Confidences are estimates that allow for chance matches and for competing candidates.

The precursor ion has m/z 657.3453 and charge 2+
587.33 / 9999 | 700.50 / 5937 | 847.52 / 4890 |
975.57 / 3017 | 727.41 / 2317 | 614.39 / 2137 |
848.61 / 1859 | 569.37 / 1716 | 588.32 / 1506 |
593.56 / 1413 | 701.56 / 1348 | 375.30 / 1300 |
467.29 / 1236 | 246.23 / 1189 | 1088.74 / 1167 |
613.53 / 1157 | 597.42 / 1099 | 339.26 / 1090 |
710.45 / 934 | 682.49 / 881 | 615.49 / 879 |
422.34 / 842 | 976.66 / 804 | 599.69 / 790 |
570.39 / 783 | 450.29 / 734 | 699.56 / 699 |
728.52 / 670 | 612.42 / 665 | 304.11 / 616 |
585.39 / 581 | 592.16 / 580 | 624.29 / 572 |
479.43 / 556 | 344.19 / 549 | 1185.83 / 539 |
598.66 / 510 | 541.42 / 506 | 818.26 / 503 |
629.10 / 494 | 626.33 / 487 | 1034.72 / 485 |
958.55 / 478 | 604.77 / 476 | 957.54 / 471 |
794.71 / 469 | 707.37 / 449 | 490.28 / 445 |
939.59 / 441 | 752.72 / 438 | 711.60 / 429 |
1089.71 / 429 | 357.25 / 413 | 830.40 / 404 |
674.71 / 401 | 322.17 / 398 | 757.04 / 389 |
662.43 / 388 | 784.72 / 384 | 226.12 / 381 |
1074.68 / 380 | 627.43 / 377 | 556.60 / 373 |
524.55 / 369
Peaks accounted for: [(246.23, "y2"), (375.30, "y3"), (490.28, "y4"), (587.33, "y5"), (700.50, "y6"), (847.52, "y7"), (975.57, "y8"), (1088.74, "y9"), (1185.83, "y10"), (593.56, "y10^2"), (226.12, "b2"), (339.26, "b3"), (467.29, "b4"), (614.39, "b5"), (727.41, "b6"), (939.59, "b8"), (357.25, "y3-H2O"), (569.37, "y5-H2O"), (682.49, "y6-H2O"), (830.40, "y7-NH3"), (957.54, "y8-H2O"), (958.55, "y8-NH3"), (450.29, "b4-NH3"), (597.42, "b5-NH3"), (710.45, "b6-NH3"), (588.32, "y5 13C"), (615.49, "b5 13C"), (701.56, "y6 13C"), (711.60, "b6-NH3 13C"), (728.52, "b6 13C"), (848.61, "y7 13C"), (976.66, "y8 13C"), (1089.71, "y9 13C")]
Peptide: (+57.02)-APLQFLPDEAR
Reliability: 85%
Runners-up: -
PTMs: carbamidomethylation on the N-terminus
Monoisotopic mass: 1312.6776 Da
Mass error: -1.1 ppm
Explained intensity: 76%
Cleavages seen: 9 of 10
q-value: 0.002
Measured neutral mass: 1312.676 Da
Order not shown by the fragments: A10-R11

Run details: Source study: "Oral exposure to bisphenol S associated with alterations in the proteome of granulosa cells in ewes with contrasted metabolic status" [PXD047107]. Source organism: Ovis aries. The sample: strain: Ile-de-France; material: granulosa cells from preovulatory follicles; fraction: gel band 4. The digesting enzyme was trypsin. Mass spectrometer: LTQ Orbitrap Velos. Fragment masses are of low resolution, good to about 0.5 m/z.